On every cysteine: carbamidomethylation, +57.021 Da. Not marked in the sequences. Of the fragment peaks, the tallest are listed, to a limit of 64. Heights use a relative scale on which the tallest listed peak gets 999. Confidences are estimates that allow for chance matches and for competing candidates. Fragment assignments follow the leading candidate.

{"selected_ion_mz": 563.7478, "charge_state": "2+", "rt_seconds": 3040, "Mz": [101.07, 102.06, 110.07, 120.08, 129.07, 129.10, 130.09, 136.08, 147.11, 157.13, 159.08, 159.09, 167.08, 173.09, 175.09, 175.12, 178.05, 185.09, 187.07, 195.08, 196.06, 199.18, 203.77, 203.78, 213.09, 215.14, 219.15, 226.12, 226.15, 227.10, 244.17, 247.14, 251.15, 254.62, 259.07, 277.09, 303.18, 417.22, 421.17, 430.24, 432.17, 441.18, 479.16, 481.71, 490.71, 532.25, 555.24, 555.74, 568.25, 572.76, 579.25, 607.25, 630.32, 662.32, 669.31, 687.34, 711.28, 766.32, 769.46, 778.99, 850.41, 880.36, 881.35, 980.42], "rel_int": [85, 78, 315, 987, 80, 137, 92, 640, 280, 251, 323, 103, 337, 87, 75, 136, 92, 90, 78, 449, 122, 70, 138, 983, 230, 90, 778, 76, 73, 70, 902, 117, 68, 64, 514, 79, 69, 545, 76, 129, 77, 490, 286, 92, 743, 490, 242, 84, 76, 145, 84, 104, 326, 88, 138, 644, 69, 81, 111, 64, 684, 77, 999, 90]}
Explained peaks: {"147.11": "y1 +K", "244.17": "y2 +P", "430.24": "y3 +W", "630.32": "y5 +AE", "687.34": "y6 +G", "850.41": "y7 +Y", "277.09": "b2 +EM[Oxidation]", "129.10": "y1-H2O", "130.09": "y1-NH3", "226.15": "y2-H2O", "980.42": "y8-NH3", "490.71": "y8-NH3^2+", "213.09": "b2-CH4SO", "259.07": "b2-H2O", "479.16": "b4-H2O", "102.06": "a1", "421.17": "internal YGAE", "136.08": "immonium Y", "159.09": "immonium W"}
Suggested sequence: EM[Oxidation]YGAEWPK, 99%
Calculated monoisotopic mass: 1125.4801 Da; Bond coverage: 6 of 8

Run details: Derived from Homo sapiens. Saliva proteomes were collected with cotton swabs from healthy donors at waking and after breakfast and tooth brushing. Single-run and basic reversed-phase fractionated measurements quantify human and bacterial proteins. The design supports comparing the waking state with the post-prandial state. Experimental condition: material: saliva; clinical group: healthy. Digested with trypsin. Precursor fragmentation: HCD.